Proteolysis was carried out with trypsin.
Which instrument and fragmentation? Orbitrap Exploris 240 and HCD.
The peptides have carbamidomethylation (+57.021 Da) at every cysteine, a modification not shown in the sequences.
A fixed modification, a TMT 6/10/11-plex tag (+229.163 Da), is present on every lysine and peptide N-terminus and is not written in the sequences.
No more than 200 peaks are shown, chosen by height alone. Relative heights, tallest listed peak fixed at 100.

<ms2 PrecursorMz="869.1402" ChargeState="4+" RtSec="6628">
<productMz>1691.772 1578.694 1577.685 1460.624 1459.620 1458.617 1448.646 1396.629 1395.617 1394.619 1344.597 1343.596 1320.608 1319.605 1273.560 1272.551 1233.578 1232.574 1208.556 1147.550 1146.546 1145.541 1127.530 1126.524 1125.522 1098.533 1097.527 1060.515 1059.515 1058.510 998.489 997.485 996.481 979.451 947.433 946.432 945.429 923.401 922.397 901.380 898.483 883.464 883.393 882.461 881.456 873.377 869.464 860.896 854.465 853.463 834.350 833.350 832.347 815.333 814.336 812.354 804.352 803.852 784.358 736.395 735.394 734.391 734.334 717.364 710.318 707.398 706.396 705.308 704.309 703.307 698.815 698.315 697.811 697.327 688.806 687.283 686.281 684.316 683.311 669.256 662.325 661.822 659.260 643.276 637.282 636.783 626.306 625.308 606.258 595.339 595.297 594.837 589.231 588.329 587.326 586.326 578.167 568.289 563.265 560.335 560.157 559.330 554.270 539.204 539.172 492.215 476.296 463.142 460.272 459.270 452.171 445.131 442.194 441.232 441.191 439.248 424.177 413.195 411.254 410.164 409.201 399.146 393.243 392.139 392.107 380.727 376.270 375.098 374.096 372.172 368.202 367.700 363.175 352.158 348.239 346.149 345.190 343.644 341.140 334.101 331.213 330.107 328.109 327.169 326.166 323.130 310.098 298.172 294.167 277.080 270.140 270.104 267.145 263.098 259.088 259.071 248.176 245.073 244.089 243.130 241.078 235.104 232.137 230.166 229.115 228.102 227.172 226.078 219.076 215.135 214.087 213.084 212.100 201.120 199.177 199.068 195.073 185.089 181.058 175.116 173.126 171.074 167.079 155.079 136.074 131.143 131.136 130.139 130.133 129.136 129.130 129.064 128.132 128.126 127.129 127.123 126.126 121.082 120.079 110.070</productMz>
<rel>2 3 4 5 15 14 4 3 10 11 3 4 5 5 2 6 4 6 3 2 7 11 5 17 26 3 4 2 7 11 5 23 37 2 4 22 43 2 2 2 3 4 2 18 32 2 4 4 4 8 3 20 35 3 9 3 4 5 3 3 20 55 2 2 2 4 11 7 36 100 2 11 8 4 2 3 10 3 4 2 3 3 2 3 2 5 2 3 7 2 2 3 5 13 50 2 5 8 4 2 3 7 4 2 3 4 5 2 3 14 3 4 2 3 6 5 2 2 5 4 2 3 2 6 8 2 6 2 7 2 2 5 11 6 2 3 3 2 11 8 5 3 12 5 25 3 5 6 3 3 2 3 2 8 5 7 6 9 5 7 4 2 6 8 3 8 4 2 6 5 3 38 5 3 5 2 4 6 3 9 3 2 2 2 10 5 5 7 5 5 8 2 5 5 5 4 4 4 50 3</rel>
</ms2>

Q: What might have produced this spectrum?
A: TQQFFDEM(ox)ADPDLLEESSSLLEPNEMGR (0.99)

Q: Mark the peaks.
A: Imm-F (120.079); Imm-F iso1 (121.082); tag reporter (126.126); tag reporter (127.123); tag reporter (127.129); tag reporter (128.126); tag reporter (128.132); tag reporter (129.130); tag reporter (129.136); tag reporter (130.133); tag reporter (130.139); tag reporter (131.136); tag reporter (131.143); int. SL-CO (173.126); y1 (175.116); int. DP-CO (185.089); int. LL-CO (199.177); int. SL (201.120); int. PN (212.100); int. DP (213.084); int. DP iso1 (214.087); int. LE-CO (215.135); int. M(ox)A (219.076); int. NE-H2O (226.078); int. LL (227.172); int. DL (229.115); tag ion (230.166); y2 (232.137); int. FD-CO (235.104); int. EE-H2O (241.078); int. LE (243.130); int. NE (244.089); int. DE (245.073); int. EM(ox)-H2O (259.071); int. EE (259.088); int. FD (263.098); int. EM(ox) (277.080); int. EPN-H2O (323.130); int. PDL (326.166); int. PDL iso1 (327.169); int. DPD (328.109); b1 (331.213); int. M(ox)AD (334.101); int. EPN (341.140); y6-NH3²⁺ (343.644); y3-NH3 (346.149); y6²⁺ (352.158); y3 (363.175); int. LEE (372.172); int. DEM(ox)-H2O (374.096); int. DEM(ox)-H2O iso1 (375.098); int. DEM(ox) (392.107); int. FDE (392.139); int. ADPD (399.146); int. FFD (410.164); int. PDLL (439.248); int. DPDL (441.191); int. DPDL iso1 (442.194); b2 (459.270); b2 iso1 (460.272); int. DEM(ox)A (463.142); y4 (492.215); int. FDEM(ox) (539.172); int. FFDE (539.204); a3 (559.330); a3 iso1 (560.335); int. PDLLE (568.289); b3 (587.326); b3 iso1 (588.329); y5-NH3 (589.231); y5 (606.258); y6-NH3 (686.281); y6-NH3 iso1 (687.283); int. PDLLEE (697.327); y6 (703.307); y6 iso1 (704.309); y6 iso2 (705.308); a4 (706.396); a4 iso1 (707.398); b4-NH3 (717.364); b4 (734.391); b4 iso1 (735.394); b4 iso2 (736.395); y7-H2O (814.336); y7-H2O iso1 (815.333); y7 (832.347); y7 iso1 (833.350); y7 iso2 (834.350); a5 (853.463); a5 iso1 (854.465); b5 (881.456); b5 iso1 (882.461); b5 iso2 (883.464); y8 (945.429); y8 iso1 (946.432); y8 iso2 (947.433); b6-NH3 (979.451); b6 (996.481); b6 iso1 (997.485); b6 iso2 (998.489); y9 (1058.510); y9 iso1 (1059.515); y9 iso2 (1060.515); a7 (1097.527); a7 iso1 (1098.533); b7 (1125.522); b7 iso1 (1126.524); b7 iso2 (1127.530); y10 (1145.541); y10 iso1 (1146.546); y10 iso2 (1147.550); b8-CH4SO (1208.556); y11 (1232.574); y11 iso1 (1233.578); b8 (1272.551); b8 iso1 (1273.560); y12 (1319.605); y12 iso1 (1320.608); b9 (1343.596); b9 iso1 (1344.597); b10-CH4SO (1394.619); b10-CH4SO iso1 (1395.617); b10-CH4SO iso2 (1396.629); y13 (1448.646); b10 (1458.617); b10 iso1 (1459.620); b10 iso2 (1460.624); y14 (1577.685); y14 iso1 (1578.694)

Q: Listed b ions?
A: b1, b2, b3, b4, b5, b6, b7, b8, b9 and b10.

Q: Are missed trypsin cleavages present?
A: It has none.

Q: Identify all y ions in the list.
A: y1, y2, y3, y4, y5, y6, y7, y8, y9, y10, y11, y12, y13 and y14.

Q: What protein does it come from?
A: Isoform A1-I of V-type proton ATPase 116 kDa subunit a 1 (Atp6v0a1, Q9Z1G4-2), residues 135 to 162; it is shared, with other genes numbering 3.